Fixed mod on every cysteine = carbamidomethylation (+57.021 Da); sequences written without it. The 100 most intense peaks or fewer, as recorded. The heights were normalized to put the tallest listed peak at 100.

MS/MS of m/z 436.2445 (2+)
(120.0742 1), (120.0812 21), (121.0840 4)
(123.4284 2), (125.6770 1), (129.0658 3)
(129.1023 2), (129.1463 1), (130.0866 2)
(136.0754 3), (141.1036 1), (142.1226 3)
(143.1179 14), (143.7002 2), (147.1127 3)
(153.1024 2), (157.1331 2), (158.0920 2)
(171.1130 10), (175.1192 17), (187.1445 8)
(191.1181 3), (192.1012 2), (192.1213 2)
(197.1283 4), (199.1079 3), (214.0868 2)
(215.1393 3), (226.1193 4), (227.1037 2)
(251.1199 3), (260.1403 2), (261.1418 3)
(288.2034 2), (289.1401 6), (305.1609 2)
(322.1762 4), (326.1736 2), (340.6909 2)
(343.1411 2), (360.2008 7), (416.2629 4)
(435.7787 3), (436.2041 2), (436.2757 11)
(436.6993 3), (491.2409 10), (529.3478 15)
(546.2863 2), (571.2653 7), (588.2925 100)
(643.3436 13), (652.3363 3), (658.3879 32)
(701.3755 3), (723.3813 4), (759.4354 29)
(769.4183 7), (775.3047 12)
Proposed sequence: GIIPMNAR
How sure: 95%
Monoisotopic mass: 870.4746 Da
Precursor mass error: -0.1 ppm
Share of listed intensity explained: 41%
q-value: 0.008
Order taken from the database: G1-I2, N6-A7
Interpreted peaks: 143.1179 = a2, 153.1024 = b2-H2O, 158.0920 = y1-NH3, 171.1130 = b2, 175.1192 = y1, 343.1411 = internal-PMN, 360.2008 = y3, 491.2409 = y4, 571.2653 = y5-NH3, 588.2925 = y5, 701.3755 = y6

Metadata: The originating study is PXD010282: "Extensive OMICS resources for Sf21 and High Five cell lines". Species listed for the study: Spodoptera frugiperda and Trichoplusia ni. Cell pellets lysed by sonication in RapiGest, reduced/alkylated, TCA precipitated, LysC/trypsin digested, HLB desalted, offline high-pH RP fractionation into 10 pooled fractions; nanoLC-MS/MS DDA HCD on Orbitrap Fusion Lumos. The protein sample was treated with trypsin for digestion. Note that fragments of known charge are reported as if singly charged.